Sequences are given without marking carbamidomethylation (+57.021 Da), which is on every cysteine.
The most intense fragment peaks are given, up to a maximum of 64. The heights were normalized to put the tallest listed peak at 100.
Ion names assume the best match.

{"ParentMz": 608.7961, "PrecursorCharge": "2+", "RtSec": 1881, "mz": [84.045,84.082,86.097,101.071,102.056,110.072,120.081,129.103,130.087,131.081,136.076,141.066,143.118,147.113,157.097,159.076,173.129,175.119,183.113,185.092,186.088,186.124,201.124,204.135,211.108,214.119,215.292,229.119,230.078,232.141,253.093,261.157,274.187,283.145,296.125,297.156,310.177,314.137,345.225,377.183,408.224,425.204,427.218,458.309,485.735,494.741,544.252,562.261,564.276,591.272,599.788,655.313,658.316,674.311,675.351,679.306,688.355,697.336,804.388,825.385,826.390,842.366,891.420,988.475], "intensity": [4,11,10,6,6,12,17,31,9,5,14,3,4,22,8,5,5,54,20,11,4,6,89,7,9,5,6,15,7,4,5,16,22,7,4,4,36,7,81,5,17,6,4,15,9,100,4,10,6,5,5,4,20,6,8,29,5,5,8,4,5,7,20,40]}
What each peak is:
y1 +K: 147.113
y2 +Y: 310.177
y3 +D: 425.204
y4 +H: 562.261
y5 +L: 675.351
y6 +E: 804.388
y7 +S: 891.420
y8 +P: 988.475
y8++: 494.741
b2 +EV: 229.119
y1-H2O: 129.103
y1-NH3: 130.087
y4-H2O: 544.252
y5-NH3: 658.316
y8-H2O++: 485.735
b2-H2O: 211.108
a1: 102.056
a2: 201.124
p-H2O++: 599.788
internal-PS-CO: 157.097
internal-PS: 185.092
internal-HD: 253.093
internal-PSE-H2O: 296.125
internal-PSE: 314.137
internal-PSEL: 427.218
internal-PSELH: 564.276
internal-PSELHD: 679.306
imm. E-H2O: 84.045
imm. K-NH3: 84.082
imm. L/I: 86.097
imm. H: 110.072
imm. Y: 136.076
Sequence: EVPSELHDYK (prob. 0.99)
Share of listed intensity explained: 61%; Bonds covered: 8 of 9; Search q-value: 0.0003; Residues whose order the peaks leave open: E1-V2

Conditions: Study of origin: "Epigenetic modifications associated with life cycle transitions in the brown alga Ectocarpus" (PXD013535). Organism of origin: Ectocarpus siliculosus. The proteins underwent trypsin digestion. Instrument and fragmentation method: Q Exactive HF-X, HCD.